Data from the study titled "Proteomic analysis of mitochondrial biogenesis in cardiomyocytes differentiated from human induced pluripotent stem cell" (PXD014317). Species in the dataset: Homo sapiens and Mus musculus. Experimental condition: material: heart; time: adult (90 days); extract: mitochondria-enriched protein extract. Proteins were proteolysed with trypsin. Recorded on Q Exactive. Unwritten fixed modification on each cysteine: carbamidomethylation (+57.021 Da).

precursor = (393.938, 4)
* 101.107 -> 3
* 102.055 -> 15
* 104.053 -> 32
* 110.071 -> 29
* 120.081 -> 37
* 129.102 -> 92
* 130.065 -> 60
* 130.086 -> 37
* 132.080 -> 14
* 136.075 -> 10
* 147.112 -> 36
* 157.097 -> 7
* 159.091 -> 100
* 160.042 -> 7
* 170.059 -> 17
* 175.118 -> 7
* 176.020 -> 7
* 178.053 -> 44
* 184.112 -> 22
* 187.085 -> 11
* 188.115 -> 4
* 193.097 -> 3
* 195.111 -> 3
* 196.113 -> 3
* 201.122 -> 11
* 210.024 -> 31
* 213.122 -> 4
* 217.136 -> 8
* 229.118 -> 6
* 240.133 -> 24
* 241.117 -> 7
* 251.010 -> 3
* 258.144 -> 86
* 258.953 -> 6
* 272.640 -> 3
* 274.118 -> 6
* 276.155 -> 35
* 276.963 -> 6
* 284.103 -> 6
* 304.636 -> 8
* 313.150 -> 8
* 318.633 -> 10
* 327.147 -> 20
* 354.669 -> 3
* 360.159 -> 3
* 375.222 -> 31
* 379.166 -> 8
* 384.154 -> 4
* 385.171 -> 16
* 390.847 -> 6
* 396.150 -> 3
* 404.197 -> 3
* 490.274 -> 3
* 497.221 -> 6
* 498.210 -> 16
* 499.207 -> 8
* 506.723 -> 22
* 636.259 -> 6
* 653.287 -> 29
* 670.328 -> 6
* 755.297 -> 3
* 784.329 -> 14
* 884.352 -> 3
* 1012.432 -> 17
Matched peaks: 147.112 = y1 | 276.155 = y2 | 375.222 = y3 | 188.115 = y3++ | 258.144 = b2 | 653.287 = b5 | 327.147 = b5++ | 784.329 = b6 | 1012.432 = b8 | 506.723 = b8++ | 129.102 = y1-H2O | 130.086 = y1-NH3 | 272.640 = y4-NH3++ | 240.133 = b2-H2O | 241.117 = b2-NH3 | 499.207 = b4-NH3 | 636.259 = b5-NH3 | 318.633 = b5-NH3++ | 384.154 = b6-NH3++ | 101.107 = a1 | 201.122 = ID-CO internal | 229.118 = ID internal | 360.159 = MID internal | 396.150 = EEH internal | 102.055 = immonium E | 104.053 = immonium M | 110.071 = immonium H | 159.091 = immonium W
Peptide matches: {"KEEEHMIDWVEK": "99%"}
Calculated monoisotopic mass: 1571.7290 Da
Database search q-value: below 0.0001
Species: Mus musculus
Order not fixed by the main ion series: K1-E2, E3-H5, I7-D8